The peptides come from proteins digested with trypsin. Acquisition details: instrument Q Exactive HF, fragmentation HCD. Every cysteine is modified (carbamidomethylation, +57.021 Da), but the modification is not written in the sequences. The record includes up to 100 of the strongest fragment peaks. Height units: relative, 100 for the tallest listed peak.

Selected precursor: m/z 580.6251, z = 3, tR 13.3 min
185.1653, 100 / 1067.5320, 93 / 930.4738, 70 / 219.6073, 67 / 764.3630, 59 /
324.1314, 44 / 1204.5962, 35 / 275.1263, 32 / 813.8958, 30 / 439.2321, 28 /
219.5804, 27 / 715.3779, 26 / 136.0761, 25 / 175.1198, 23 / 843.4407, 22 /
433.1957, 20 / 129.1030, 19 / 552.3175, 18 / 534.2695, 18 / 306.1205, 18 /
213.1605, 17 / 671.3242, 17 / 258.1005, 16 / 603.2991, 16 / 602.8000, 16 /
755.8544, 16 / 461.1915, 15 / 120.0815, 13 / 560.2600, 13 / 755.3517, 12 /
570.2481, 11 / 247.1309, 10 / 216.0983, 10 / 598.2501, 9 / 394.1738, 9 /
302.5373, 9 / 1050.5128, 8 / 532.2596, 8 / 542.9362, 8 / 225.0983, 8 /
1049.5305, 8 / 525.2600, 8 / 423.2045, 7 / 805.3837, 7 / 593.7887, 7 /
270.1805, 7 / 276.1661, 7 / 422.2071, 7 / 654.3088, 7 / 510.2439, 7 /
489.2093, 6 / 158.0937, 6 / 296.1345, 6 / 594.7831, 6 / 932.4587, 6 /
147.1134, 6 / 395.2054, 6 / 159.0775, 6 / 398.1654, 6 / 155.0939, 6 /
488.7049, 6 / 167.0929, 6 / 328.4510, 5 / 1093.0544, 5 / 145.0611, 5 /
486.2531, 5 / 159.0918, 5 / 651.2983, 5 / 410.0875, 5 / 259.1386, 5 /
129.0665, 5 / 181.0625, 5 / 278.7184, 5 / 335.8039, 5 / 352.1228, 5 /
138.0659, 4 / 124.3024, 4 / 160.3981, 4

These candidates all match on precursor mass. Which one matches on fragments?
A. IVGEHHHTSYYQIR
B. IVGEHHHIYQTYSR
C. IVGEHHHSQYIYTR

Answer: C

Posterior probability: 99%
Labelled peaks:
mz,ion
175.1198,y1
276.1661,y2
439.2321,y3
552.3175,y4
715.3779,y5
843.4407,y6
930.4738,y7
1067.5320,y8
534.2695,y8^2+
1204.5962,y9
602.8000,y9^2+
671.3242,y10^2+
764.3630,y12^2+
813.8958,y13^2+
542.9362,y13^3+
213.1605,b2
270.1805,b3
594.7831,b10^2+
158.0937,y1-NH3
259.1386,y2-NH3
422.2071,y3-NH3
1049.5305,y8-H2O
1050.5128,y8-NH3
525.2600,y8-H2O^2+
593.7887,y9-H2O^2+
755.3517,y12-H2O^2+
755.8544,y12-NH3^2+
805.3837,y13-NH3^2+
185.1653,a2
216.0983,int SQ
225.0983,int HS
247.1309,int HH-CO
275.1263,int HH
306.1205,int GEH-H2O
324.1314,int GEH
461.1915,int GEHH
136.0761,imm. Y
603.2991,y9^2+ isotope